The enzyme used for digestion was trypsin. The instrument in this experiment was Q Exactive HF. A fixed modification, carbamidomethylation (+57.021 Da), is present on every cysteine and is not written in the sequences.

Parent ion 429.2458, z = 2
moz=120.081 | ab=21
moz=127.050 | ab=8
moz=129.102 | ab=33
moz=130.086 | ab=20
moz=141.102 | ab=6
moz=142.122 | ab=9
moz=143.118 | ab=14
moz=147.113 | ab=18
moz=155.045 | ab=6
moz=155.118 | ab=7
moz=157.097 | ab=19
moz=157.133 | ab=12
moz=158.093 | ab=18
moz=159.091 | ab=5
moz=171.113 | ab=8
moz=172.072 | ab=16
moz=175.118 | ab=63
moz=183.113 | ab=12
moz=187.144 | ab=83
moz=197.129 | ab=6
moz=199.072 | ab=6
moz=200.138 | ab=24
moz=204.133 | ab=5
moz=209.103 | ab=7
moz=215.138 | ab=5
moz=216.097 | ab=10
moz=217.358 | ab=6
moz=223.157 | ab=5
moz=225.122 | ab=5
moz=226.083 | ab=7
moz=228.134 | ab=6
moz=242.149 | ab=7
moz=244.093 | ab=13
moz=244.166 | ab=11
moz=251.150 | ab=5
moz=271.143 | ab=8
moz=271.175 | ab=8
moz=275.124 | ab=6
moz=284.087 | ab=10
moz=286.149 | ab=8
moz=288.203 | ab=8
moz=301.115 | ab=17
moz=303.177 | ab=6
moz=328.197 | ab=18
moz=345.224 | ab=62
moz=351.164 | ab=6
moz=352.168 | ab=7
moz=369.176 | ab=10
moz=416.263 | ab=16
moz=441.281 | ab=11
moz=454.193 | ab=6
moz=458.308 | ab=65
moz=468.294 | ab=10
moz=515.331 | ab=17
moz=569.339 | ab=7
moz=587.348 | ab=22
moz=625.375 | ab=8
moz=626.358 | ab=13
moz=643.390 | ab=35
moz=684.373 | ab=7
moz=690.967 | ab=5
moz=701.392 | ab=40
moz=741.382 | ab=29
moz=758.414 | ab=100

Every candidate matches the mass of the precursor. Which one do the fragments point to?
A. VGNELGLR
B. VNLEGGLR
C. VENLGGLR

A, which is VGNELGLR. Compare the matched b and y ions: 9 for A, 4 for B and 5 for C.

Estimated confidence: confident
What each peak is:
| m/z | ion |
|---|---|
| 129.102 | a2 |
| 143.118 | internal LG-CO |
| 157.097 | b2 |
| 158.093 | y1-NH3 |
| 171.113 | internal LG |
| 172.072 | internal GN |
| 175.118 | y1 |
| 216.097 | internal NE-CO |
| 226.083 | internal NE-H2O |
| 244.093 | internal NE |
| 271.143 | b3 |
| 271.175 | y2-NH3 |
| 288.203 | y2 |
| 301.115 | internal GNE |
| 328.197 | y3-NH3 |
| 345.224 | y3 |
| 441.281 | y4-NH3 |
| 458.308 | y4 |
| 569.339 | y5-H2O |
| 587.348 | y5 |
| 684.373 | y6-NH3 |
| 701.392 | y6 |
| 741.382 | y7-NH3 |
| 758.414 | y7 |